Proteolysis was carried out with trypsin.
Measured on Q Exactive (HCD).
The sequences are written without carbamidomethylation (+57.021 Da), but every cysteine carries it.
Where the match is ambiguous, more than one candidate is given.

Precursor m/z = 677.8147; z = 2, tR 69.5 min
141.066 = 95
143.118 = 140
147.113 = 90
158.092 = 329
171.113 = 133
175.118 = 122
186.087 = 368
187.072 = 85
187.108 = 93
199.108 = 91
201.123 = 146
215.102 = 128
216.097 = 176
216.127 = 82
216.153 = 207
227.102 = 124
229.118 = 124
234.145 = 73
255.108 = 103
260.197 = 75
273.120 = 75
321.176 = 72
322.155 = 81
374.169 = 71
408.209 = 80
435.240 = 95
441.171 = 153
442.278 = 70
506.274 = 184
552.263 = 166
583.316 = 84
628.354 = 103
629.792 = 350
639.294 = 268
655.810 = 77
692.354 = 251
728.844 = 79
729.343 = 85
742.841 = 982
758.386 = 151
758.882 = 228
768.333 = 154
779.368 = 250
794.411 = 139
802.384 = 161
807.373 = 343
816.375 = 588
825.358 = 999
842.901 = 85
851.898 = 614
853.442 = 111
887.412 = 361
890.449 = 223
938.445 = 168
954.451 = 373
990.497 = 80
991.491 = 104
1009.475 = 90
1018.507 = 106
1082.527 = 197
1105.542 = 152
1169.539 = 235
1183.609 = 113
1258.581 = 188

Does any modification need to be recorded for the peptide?
Yes. Modification entry: oxidation on M10.

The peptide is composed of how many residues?
Peptide length = 11 residues.

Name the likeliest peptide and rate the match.
NASQFDWALM[+15.9949]R (0.99)

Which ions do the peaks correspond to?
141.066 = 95 unassigned
143.118 = 140 unassigned
147.113 = 90 unassigned
158.092 = 329 a2
171.113 = 133 unassigned
175.118 = 122 y1
186.087 = 368 b2
187.072 = 85 unassigned
187.108 = 93 unassigned
199.108 = 91 unassigned
201.123 = 146 unassigned
215.102 = 128 unassigned
216.097 = 176 unassigned
216.127 = 82 unassigned
216.153 = 207 unassigned
227.102 = 124 unassigned
229.118 = 124 unassigned
234.145 = 73 unassigned
255.108 = 103 b3-H2O
260.197 = 75 unassigned
273.120 = 75 b3
321.176 = 72 unassigned
322.155 = 81 y2
374.169 = 71 unassigned
408.209 = 80 unassigned
435.240 = 95 y3
441.171 = 153 unassigned
442.278 = 70 y4-CH4SO
506.274 = 184 y4
552.263 = 166 unassigned
583.316 = 84 unassigned
628.354 = 103 y5-CH4SO
629.792 = 350 unassigned
639.294 = 268 unassigned
655.810 = 77 unassigned
692.354 = 251 y5
728.844 = 79 unassigned
729.343 = 85 unassigned
742.841 = 982 unassigned
758.386 = 151 unassigned
758.882 = 228 unassigned
768.333 = 154 unassigned
779.368 = 250 unassigned
794.411 = 139 unassigned
802.384 = 161 unassigned
807.373 = 343 y6
816.375 = 588 unassigned
825.358 = 999 unassigned
842.901 = 85 unassigned
851.898 = 614 unassigned
853.442 = 111 unassigned
887.412 = 361 unassigned
890.449 = 223 y7-CH4SO
938.445 = 168 unassigned
954.451 = 373 y7
990.497 = 80 unassigned
991.491 = 104 unassigned
1009.475 = 90 unassigned
1018.507 = 106 y8-CH4SO
1082.527 = 197 unassigned
1105.542 = 152 y9-CH4SO
1169.539 = 235 y9
1183.609 = 113 unassigned
1258.581 = 188 unassigned
Likely interfering peptide: SSHEFDGRTGLAPEFAALGESGSSSSK, 4+, precursor 678.57. Ions: y1 147.113, y2 234.145, y3 321.176, y4 408.209, b4 441.171, y6 552.263, y7 639.294, y8 768.333, y9 825.358, y10 938.445, y11 1009.475, b12 1258.581